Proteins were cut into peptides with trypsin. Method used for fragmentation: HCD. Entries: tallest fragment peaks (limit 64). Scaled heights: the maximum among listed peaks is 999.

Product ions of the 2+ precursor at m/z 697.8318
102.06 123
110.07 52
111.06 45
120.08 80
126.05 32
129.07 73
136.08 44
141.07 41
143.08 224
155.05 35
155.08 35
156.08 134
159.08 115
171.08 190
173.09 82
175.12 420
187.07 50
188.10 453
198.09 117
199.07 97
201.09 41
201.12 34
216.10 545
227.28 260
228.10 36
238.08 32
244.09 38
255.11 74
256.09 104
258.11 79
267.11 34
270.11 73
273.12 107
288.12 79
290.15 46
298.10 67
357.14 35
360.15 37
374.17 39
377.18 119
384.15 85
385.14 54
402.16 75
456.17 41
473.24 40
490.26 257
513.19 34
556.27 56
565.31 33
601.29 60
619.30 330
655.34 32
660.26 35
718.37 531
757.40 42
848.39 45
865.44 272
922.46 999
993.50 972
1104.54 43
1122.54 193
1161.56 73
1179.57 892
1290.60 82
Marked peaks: 102.06 immonium E, 120.08 immonium F, 129.07 int AG, 141.07 int TG-H2O, 159.08 int TG, 173.09 int EA-CO, 175.12 y1, 187.07 int GE, 188.10 a2, 198.09 b2-H2O, 199.07 b2-NH3, 201.09 int EA, 201.12 int LS, 216.10 b2, 255.11 b3-H2O, 256.09 b3-NH3, 258.11 int GEA, 270.11 int TGE-H2O, 273.12 b3, 288.12 int TGE, 290.15 y2, 360.15 y3-NH3, 374.17 a4, 377.18 y3, 384.15 b4-H2O, 385.14 b4-NH3, 402.16 b4, 456.17 b5-NH3, 473.24 y4-NH3, 490.26 y4, 513.19 b6-NH3, 601.29 y5-H2O, 619.30 y5, 660.26 b7-NH3, 718.37 y6, 865.44 y7, 922.46 y8, 993.50 y9, 1104.54 y10-H2O, 1122.54 y10, 1161.56 y11-H2O, 1179.57 y11
Potential peptides: {"NTGEAGFVELSDR": 0.99}
Modified residues: none; Elemental formula: C58H91N17O23; Bonds covered: 11 of 12; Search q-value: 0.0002; Precursor neutral mass: 1393.649 Da; Peptide ends: one end was not made by the enzyme